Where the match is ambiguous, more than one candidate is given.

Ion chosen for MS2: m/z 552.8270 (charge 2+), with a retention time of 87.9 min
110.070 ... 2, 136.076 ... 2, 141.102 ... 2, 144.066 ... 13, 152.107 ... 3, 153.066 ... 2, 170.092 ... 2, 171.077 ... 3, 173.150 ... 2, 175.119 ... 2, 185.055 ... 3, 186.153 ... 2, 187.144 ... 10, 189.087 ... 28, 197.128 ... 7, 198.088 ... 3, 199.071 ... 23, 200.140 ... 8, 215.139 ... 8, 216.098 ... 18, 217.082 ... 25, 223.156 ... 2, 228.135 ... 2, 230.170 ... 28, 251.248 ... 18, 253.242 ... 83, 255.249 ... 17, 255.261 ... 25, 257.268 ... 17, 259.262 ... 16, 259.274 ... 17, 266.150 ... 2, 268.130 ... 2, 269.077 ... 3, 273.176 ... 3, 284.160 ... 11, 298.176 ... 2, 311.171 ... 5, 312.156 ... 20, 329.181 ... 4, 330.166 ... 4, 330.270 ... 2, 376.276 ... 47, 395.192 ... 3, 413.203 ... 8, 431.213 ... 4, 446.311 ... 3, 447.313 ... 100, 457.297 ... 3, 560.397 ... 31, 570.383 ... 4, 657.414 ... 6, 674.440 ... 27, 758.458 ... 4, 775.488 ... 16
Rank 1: DTLTNIAK[+229.1629], very strong
PTMs: a TMT 6/10/11-plex tag on K8
Theoretical neutral mass: 1103.6389 Da
Precursor error: +0.5 ppm
Explained intensity: 62%
Source protein: Oligomycin sensitivity conferral protein (MGAL_10B052237, A0A8B6F8A8)
Residues whose order the peaks leave open: D1-T2
Peak assignments:
110.070 ... 2 <none>, 136.076 ... 2 <none>, 141.102 ... 2 <none>, 144.066 ... 13 <none>, 152.107 ... 3 <none>, 153.066 ... 2 <none>, 170.092 ... 2 <none>, 171.077 ... 3 <none>, 173.150 ... 2 <none>, 175.119 ... 2 <none>, 185.055 ... 3 <none>, 186.153 ... 2 <none>, 187.144 ... 10 <int TL-CO>, 189.087 ... 28 <a2>, 197.128 ... 7 <int TL-H2O>, 198.088 ... 3 <int TN-H2O>, 199.071 ... 23 <b2-H2O>, 200.140 ... 8 <int NI-CO>, 215.139 ... 8 <int TL>, 216.098 ... 18 <int TN>, 217.082 ... 25 <b2>, 223.156 ... 2 <none>, 228.135 ... 2 <int NI>, 230.170 ... 28 <cleaved tag>, 251.248 ... 18 <none>, 253.242 ... 83 <none>, 255.249 ... 17 <none>, 255.261 ... 25 <none>, 257.268 ... 17 <none>, 259.262 ... 16 <none>, 259.274 ... 17 <none>, 266.150 ... 2 <none>, 268.130 ... 2 <none>, 269.077 ... 3 <none>, 273.176 ... 3 <none>, 284.160 ... 11 <none>, 298.176 ... 2 <none>, 311.171 ... 5 <int LTN-H2O>, 312.156 ... 20 <b3-H2O>, 329.181 ... 4 <int LTN>, 330.166 ... 4 <b3>, 330.270 ... 2 <none>, 376.276 ... 47 <y1>, 395.192 ... 3 <none>, 413.203 ... 8 <b4-H2O>, 431.213 ... 4 <b4>, 446.311 ... 3 <none>, 447.313 ... 100 <y2>, 457.297 ... 3 <none>, 560.397 ... 31 <y3>, 570.383 ... 4 <none>, 657.414 ... 6 <y4-NH3>, 674.440 ... 27 <y4>, 758.458 ... 4 <y5-NH3>, 775.488 ... 16 <y5>

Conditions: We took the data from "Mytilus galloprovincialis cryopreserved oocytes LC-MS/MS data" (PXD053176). The biological source of the sample is Mytilus galloprovincialis. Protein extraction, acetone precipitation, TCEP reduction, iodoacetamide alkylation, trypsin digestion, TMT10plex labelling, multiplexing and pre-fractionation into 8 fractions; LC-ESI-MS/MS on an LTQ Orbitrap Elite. The sample was digested using trypsin. MS instrument: LTQ Orbitrap Elite.